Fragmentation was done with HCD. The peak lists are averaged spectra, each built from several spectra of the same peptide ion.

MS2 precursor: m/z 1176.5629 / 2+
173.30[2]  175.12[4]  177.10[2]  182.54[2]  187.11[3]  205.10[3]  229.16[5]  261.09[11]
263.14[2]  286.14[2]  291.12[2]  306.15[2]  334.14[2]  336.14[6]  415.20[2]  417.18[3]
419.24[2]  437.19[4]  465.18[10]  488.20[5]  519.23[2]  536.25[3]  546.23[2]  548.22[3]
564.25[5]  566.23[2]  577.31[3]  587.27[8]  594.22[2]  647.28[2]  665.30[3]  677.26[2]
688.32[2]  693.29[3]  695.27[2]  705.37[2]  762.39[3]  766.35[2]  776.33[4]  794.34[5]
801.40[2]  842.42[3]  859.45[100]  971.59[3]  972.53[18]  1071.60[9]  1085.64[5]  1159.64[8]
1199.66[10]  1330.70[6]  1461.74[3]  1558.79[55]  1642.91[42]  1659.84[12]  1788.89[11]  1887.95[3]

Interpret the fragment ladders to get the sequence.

Since the precursor at m/z 1176.5629 has charge 2+, its neutral mass is 2351.111 Da.

y-ion series, C-terminus onward, starting at 19.018 (water plus a proton):
y2 263.14: +244.12 = perhaps F + P, or L/I + M (order unknown)
y3 419.24: +156.10 = R
y5 577.31: +158.07 = perhaps A + S, or G + T (order unknown)
y? 705.37: +128.06 = perhaps Q, or A + G (order unknown)
y? 762.39: +57.02 = G
y? 859.45: +97.06 = P
y? 972.53: +113.08 = L/I
y? 1071.60: +99.07 = V
y? 1199.66: +128.06 = Q
y? 1330.70: +131.04 = M
y? 1461.74: +131.04 = M
y? 1558.79: +97.05 = P
y? 1659.84: +101.05 = T
y? 1788.89: +129.05 = E
y? 1887.95: +99.06 = V
From: last y ion; to: whole peptide (MH+); difference: 464.17 = residues left unassigned

b series, read from the N-terminus, starting from a proton (1.007):
b2 205.10: +204.09 = perhaps F + G (order unknown)
b3 336.14: +131.04 = M
b4 465.18: +129.04 = E
b5 564.25: +99.07 = V
b6 693.29: +129.04 = E
b7 794.34: +101.05 = T

These steps get as far as [204.09]MEVETPMMQVLPG[128.06][158.07]R[244.12], leaving the gaps open. L = Leu or Ile.

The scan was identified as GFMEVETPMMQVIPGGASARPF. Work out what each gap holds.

GF accounts for the 204.09 gap (calc. 204.090).
GA accounts for the 128.06 gap (calc. 128.059).
SA accounts for the 158.07 gap (calc. 158.069).
PF accounts for the 244.12 gap (calc. 244.121).
The peptide's calculated mass is 2351.111 Da.

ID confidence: 0.99
Fragment annotation: a2 177.10; b2 205.10; internal-ME 261.09; y2 263.14; b3 336.14; y3 419.24; a4 437.19; b4 465.18; internal-PMMQ 488.20; a5 536.25; b5 564.25; y5 577.31; internal-PMMQV 587.27; a6 665.30; b6 693.29; y7 705.37; y8 762.39; a7 766.35; b7-H2O 776.33; b7 794.34; y9-NH3 842.42; y9 859.45; y10 972.53; y11 1071.60; y12 1199.66; y13 1330.70; y14 1461.74; y15 1558.79; y16 1659.84; y17 1788.89; y18 1887.95